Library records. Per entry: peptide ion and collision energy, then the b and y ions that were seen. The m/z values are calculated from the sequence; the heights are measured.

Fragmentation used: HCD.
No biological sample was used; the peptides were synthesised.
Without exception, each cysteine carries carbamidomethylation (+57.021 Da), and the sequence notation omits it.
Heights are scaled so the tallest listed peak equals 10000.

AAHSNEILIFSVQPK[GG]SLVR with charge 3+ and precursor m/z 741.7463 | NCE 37
```text
143.0815:200 "b2"
175.1190:2500 "y1"
274.1874:400 "y2"
280.1404:1100 "b3"
367.1725:900 "b4"
387.2714:400 "y3"
407.2507:2000 "y6^2"
418.7167:800 "b8^2"
474.3035:1100 "y4"
610.2579:4600 "b6"
716.4413:900 "y5"
723.3420:6099 "b7"
813.4941:10000 "y6"
836.4261:5801 "b8"
941.5527:3401 "y7"
949.5101:2100 "b9"
1040.6211:1400 "y8"
1127.6531:1801 "y9"
1274.7216:1700 "y10"
1387.8057:400 "y11"
```

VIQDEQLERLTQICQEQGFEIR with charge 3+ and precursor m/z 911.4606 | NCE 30
```text
175.1190:2778 "y1"
213.1598:3333 "b2"
288.2030:3333 "y2"
341.2183:2778 "b3"
417.2456:1666 "y3"
556.2908:1666 "b9^2"
564.3140:2222 "y4"
583.7666:1111 "y9^2"
621.3355:5000 "y5"
663.3566:2222 "b11^2"
713.3464:1111 "b6"
749.3940:4443 "y6"
878.4366:5000 "y7"
889.4543:2778 "y14^2"
953.9756:2778 "y15^2"
1006.4952:5000 "y8"
1010.5176:4443 "y16^2"
1074.5470:5000 "y17^2"
1111.5742:1666 "b9"
1139.0682:3889 "y18^2"
1166.5259:6113 "y9"
1196.5817:10000 "y19^2"
1260.6110:10000 "y20^2"
1279.6100:3333 "y10"
1325.7059:2222 "b11"
1407.6686:1666 "y11"
1453.7645:1111 "b12"
1566.8486:1111 "b13"
```

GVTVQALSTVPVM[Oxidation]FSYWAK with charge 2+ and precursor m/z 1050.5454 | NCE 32
```text
147.1128:300 "y1"
157.0972:500 "b2"
218.1499:900 "y2"
258.1448:3701 "b3"
357.2133:1200 "b4"
404.2292:1801 "y3"
485.2718:500 "b5"
556.3090:1801 "b6"
567.2925:1100 "y4"
622.3126:400 "y10^2"
654.3246:1700 "y5"
669.3930:1801 "b7"
756.4250:400 "b8"
801.3930:1300 "y6"
948.4284:1000 "y7"
1144.5496:10000 "y9"
1243.6180:1700 "y10"
1344.6656:1899 "y11"
1431.6978:2700 "y12"
1544.7817:800 "y13"
```

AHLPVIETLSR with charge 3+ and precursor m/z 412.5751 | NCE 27
```text
175.1190:1100 "y1"
188.1212:200 "y3^2"
209.1033:2600 "b2"
238.6450:400 "y4^2"
262.1510:3501 "y2"
322.1874:7402 "b3"
375.2350:2700 "y3"
419.2401:900 "b4"
476.2827:8198 "y4"
518.3085:10000 "b5"
605.3253:8198 "y5"
631.3926:2100 "b6"
718.4094:1000 "y6"
760.4352:600 "b7"
```

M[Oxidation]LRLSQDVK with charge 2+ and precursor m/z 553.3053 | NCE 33
```text
147.1128:4399 "y1"
246.1812:6802 "y2"
361.2082:300 "y3"
417.2278:300 "b3"
430.7184:1400 "b7^2"
479.7876:200 "y8^2"
530.3119:300 "b4"
576.2988:200 "y5"
617.3439:400 "b5"
689.3828:300 "y6"
745.4025:500 "b6"
860.4294:10000 "b7"
959.4979:1400 "b8"
```

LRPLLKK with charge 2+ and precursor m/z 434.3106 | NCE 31
```text
147.1128:8799 "y1"
270.1924:1801 "b2"
275.2078:2100 "y2"
361.2578:200 "b6^2"
377.7685:200 "y6^2"
388.2918:200 "y3"
480.3293:1600 "b4"
593.4133:6602 "b5"
598.4286:1500 "y5"
721.5083:10000 "b6"
```

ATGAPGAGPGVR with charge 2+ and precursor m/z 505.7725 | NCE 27
```text
173.0921:900 "b2"
175.1190:100 "y1"
230.1135:2100 "b3"
301.1506:3201 "b4"
355.7008:10000 "y8^2"
391.2194:400 "y9^2"
398.2034:100 "b5"
428.2616:200 "y4"
470.2540:200 "y11^2"
485.2831:600 "y5"
556.3202:200 "y6"
613.3416:600 "y7"
710.3944:7500 "y8"
838.4530:1000 "y10"
```